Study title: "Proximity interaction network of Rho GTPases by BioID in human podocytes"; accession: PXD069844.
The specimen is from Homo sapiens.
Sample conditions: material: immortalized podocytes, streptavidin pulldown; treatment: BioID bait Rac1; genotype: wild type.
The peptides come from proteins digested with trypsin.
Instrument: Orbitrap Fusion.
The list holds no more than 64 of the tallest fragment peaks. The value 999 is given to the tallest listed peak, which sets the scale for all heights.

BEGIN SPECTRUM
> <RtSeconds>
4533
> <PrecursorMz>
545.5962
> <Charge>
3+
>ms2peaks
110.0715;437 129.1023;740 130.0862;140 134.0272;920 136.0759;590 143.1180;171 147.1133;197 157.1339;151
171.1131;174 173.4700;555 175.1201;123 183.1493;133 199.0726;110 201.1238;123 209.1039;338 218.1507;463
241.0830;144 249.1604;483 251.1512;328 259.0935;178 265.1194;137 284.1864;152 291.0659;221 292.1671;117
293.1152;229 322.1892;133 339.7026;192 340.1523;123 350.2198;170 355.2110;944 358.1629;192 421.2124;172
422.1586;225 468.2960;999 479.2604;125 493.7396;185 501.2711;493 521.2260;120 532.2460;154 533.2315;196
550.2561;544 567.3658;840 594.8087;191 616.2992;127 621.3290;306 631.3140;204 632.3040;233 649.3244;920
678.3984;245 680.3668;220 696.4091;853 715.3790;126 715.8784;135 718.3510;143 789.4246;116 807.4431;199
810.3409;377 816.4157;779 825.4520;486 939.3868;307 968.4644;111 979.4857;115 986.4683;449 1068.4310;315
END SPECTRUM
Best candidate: KYEEVC[+58.0055]EEVLHAK (prob. 0.99)
PTMs: carboxymethylation on C6
Formula: C71H111N17O25S
Monoisotopic mass: 1633.7658 Da
Taxon: Homo sapiens
Stretches of unproven order: K1-Y2
What each peak is:
imm H 110.0715
y(1)-H2O 129.1023
y(1)-NH3 130.0862
imm Y 136.0759
y(1) 147.1133
y(2)-NH3 201.1238
HA internal 209.1039
y(2) 218.1507
EE-H2O internal 241.0830
LH internal 251.1512
EE internal 259.0935
YE-CO internal 265.1194
y(5)^2 284.1864
C[+58.0055]E internal 291.0659
b(2) 292.1671
YE internal 293.1152
LHA internal 322.1892
y(6)-H2O^2 339.7026
EEV-H2O internal 340.1523
VLH internal 350.2198
y(3) 355.2110
EEV internal 358.1629
b(3) 421.2124
YEE internal 422.1586
y(4) 468.2960
y(8)^2 493.7396
YEEV internal 521.2260
b(4)-H2O 532.2460
b(4)-NH3 533.2315
b(4) 550.2561
y(5) 567.3658
a(5) 621.3290
b(5)-H2O 631.3140
b(5)-NH3 632.3040
b(5) 649.3244
y(6)-H2O 678.3984
y(6) 696.4091
y(7)-H2O 807.4431
b(6) 810.3409
y(7) 825.4520
b(7) 939.3868
y(8)-H2O 968.4644
y(8) 986.4683
b(8) 1068.4310